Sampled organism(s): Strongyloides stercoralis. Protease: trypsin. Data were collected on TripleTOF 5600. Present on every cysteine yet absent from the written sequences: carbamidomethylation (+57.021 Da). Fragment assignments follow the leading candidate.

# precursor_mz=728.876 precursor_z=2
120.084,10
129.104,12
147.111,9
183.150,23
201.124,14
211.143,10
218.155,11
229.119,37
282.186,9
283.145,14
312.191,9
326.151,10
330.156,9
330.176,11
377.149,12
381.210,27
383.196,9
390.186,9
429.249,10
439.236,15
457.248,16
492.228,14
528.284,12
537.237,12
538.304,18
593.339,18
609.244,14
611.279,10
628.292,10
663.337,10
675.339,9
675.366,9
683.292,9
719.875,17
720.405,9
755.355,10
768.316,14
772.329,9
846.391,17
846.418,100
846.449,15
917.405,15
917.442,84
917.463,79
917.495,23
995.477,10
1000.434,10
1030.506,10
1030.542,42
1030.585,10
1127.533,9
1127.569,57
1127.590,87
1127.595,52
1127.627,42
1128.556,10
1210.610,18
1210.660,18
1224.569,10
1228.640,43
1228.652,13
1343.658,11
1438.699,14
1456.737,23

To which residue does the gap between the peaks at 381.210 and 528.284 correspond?
That is a gap of 147.074, so it matches phenylalanine (F) (residue mass 147.068).

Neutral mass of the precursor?
Multiplying (m/z − 1.00728) by 2 gives a neutral mass of 1455.737 Da.

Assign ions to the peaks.
y1+ +K: 147.111
y3+ +YA: 381.210
y4+ +F: 528.284
y5+ +F: 675.339
y7+ +GN: 846.418
y8+ +A: 917.442
y9+ +I: 1030.542
y10+ +P: 1127.590
y11+ +T: 1228.640
y12+ +D: 1343.658
b2+ +LD: 229.119
y1-H2O+: 129.104
y11-H2O+: 1210.610
y12-H2O++: 663.337
b6-H2O+: 593.339
a2+: 201.124
p-H2O++: 719.875
internal PI-CO: 183.150
internal PI: 211.143
internal TPI: 312.191
imm(F): 120.084

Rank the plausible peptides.
LDTPIAGNFFYAK
Estimated confidence: 99%

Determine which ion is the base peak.
The annotation at m/z 846.418 is y7+, which stands for the last 7 residues (GNFFYAK), charge 1+.